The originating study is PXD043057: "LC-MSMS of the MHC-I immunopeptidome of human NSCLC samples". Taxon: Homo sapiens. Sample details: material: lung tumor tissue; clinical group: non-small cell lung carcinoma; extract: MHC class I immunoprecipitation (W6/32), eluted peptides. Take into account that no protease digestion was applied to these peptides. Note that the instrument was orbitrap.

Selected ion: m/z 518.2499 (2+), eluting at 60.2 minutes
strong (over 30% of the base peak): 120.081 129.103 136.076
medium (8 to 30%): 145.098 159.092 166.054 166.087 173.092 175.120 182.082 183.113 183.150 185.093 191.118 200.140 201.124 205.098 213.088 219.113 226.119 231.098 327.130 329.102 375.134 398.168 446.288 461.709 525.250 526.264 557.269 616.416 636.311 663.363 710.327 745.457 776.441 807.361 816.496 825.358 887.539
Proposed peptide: LPDNAKQCF (confidence 99%)
Elemental formula: C45H70N12O14S
Monoisotopic mass: 1034.4855 Da
Precursor error: -0.3 ppm
Cleavages seen: 5 of 8
Interpreted peaks: 166.087 [y1+]; 525.250 [y4+]; 710.327 [y6+]; 825.358 [y7+]; 461.709 [y8++]; 183.150 [a2+]; 327.130 [internal-PDN]; 398.168 [internal-PDNA]; 526.264 [internal-PDNAK]; 120.081 [imm(F)]